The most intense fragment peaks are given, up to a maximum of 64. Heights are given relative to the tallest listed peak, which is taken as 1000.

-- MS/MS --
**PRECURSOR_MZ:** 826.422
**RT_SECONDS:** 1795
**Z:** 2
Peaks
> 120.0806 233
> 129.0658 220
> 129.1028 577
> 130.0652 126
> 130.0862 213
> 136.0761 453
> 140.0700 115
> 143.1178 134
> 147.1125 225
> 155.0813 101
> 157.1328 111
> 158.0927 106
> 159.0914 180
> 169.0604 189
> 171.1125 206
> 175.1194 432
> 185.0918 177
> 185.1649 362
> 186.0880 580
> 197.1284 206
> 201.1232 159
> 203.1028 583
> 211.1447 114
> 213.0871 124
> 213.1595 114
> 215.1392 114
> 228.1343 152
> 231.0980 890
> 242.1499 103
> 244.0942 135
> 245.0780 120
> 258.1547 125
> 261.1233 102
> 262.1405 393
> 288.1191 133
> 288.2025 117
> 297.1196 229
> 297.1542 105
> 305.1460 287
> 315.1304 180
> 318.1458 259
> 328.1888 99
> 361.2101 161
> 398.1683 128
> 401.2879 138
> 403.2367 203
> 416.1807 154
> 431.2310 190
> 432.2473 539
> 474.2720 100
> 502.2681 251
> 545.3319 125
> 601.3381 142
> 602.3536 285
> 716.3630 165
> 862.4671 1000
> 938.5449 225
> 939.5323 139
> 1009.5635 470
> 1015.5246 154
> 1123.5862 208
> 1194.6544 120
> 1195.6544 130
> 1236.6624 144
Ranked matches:
#1 TEGQLNFPYGIAVDK	99%
Calculated mass: 1650.8253 Da | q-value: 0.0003 | Taxon: Nitrospira moscoviensis | Measured neutral mass: 1650.829 Da | Stretches of unproven order: T1-E2, N6-F7, P8-Y9
Annotated peaks: imm. F at 120.0806; y_1-18 at 129.1028; y_1-17 at 130.0862; imm. Y at 136.0761; int. GI-28 at 143.1178; y_1 at 147.1125; int. GQ-28 at 158.0927; int. GI at 171.1125; int. GQ at 186.0880; a_2 at 203.1028; b_2-18 at 213.0871; int. LN at 228.1343; b_2 at 231.0980; int. QL at 242.1499; int. PY at 261.1233; y_2 at 262.1405; b_3 at 288.1191; int. EGQ-18 at 297.1196; int. EGQ at 315.1304; int. PYG at 318.1458; y_3 at 361.2101; b_4-18 at 398.1683; b_4 at 416.1807; int. PYGI at 431.2310; y_4 at 432.2473; int. PYGIA at 502.2681; y_5 at 545.3319; int. PYGIAV at 601.3381; y_6 at 602.3536; y_8 at 862.4671; y_10 at 1123.5862; y_11 at 1236.6624

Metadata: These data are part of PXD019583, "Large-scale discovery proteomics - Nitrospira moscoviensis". Sampled organism(s): Nitrospira moscoviensis. The sample: strain: M-1; genome: NZ_CP011801.1; material: cells; medium: NOB mineral salts medium with nitrite; setting: membrane bioreactor, steady state; extract: membrane protein fraction (DDM solubilised). Digestion enzyme: trypsin. Acquisition was done on Q Exactive.